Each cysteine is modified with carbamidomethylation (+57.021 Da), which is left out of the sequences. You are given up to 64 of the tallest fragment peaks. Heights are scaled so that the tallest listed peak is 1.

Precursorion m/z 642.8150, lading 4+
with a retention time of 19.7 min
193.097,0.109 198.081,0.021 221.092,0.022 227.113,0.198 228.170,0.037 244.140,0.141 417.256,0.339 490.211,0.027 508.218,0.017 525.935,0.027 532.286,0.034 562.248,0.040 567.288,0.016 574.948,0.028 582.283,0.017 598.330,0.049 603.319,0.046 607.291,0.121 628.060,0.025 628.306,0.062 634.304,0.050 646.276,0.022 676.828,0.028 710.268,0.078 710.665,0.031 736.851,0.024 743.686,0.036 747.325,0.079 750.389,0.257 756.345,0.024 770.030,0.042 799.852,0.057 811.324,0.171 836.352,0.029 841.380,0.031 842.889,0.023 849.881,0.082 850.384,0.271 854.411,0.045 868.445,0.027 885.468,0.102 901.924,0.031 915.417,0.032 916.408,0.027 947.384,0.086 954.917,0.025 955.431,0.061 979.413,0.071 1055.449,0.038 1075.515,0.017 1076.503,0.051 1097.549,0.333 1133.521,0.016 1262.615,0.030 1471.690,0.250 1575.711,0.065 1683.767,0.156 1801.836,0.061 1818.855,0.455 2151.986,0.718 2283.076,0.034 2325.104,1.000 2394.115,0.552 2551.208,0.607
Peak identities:
ion	m/z
b2-NH3	227.113
b2	244.140
y4	417.256
y5	532.286
b6	598.330
y6	603.319
b12++	628.306
y7	750.389
b8-NH3	868.445
b8	885.468
b19++	1076.503
b10	1097.549
b21++	1133.521
y13	1471.690
y15	1683.767
b16-NH3	1801.836
b16	1818.855
b19	2151.986
y21	2325.104
b22	2394.115
Leading candidate: SRPVSAMRPDGTYREDFADGGKR, 99%
Cleavages seen: 11 of 22
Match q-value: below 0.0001
Organism: Sordaria macrospora
Neutral mass: 2567.231 Da
Stretches of unproven order: S1-R2, P3-A6, M7-R8, P9-D10, G11-T12, Y13-D16
Likely also present: GYFGHPCQPATSDM[Oxidation]EGR, charge 3, m/z 642.60; its peaks: b2 221.092, y4 508.218, y7 811.324, b8 947.384, y9 979.413

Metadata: Material from Sordaria macrospora was analysed. Recorded for this sample: strain: R19027 (wild type); genotype: wild type; genome: PRJNA391581; material: mycelium; time: 7 days; medium: BMM liquid medium; method: trypsin digestion, pH 8. Enzyme used for proteolysis: trypsin.